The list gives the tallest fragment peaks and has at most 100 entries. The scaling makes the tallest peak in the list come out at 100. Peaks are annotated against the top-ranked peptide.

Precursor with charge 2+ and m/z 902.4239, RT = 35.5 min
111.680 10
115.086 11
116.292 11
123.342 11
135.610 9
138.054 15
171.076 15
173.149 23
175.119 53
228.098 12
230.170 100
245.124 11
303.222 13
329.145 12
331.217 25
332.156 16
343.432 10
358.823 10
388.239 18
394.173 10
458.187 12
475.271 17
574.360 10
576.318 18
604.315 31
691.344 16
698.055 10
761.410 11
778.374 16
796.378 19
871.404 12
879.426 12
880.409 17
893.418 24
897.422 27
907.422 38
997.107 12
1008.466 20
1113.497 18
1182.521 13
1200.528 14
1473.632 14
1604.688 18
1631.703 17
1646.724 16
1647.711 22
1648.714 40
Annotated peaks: 175.119 [y1] | 796.378 [y8] | 897.422 [y9] | 1113.497 [y11] | 1200.528 [y12] | 1473.632 [y15] | 331.217 [b1] | 388.239 [b2] | 475.271 [b3] | 604.315 [b4] | 691.344 [b5] | 778.374 [b6] | 907.422 [b7] | 1008.466 [b8] | 245.124 [y2-NH3] | 332.156 [y3-NH3] | 879.426 [y9-H2O] | 880.409 [y9-NH3] | 1182.521 [y12-H2O] | 303.222 [a1] | 576.318 [a4] | 893.418 [p-H2O++] | 230.170 [whole tag]
Ranking:
1. [+229.1629]-TGSESSQ[+0.9840]TGTSTTSSR (prob. 99%)
Mods: a TMT 6/10/11-plex tag on the N-terminus and deamidation on Q7 | Elemental formula: C66[13C]4H119N20[15N]O34 | Theoretical neutral mass: 1802.8333 Da | Matched intensity: 62% | Bonds covered: 9 of 15 | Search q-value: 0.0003 | From protein: Eukaryotic translation initiation factor 4B (EIF4B, P23588) | Location: 420-435 | Neutral mass: 1802.833 Da | Residues whose order the peaks leave open: G9-S15

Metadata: Origin (species): Homo sapiens. The sample: strain: HuCCT1; material: biliary tract cancer cells; extract: whole proteome. Enzyme used for proteolysis: trypsin. Data were collected on Q Exactive.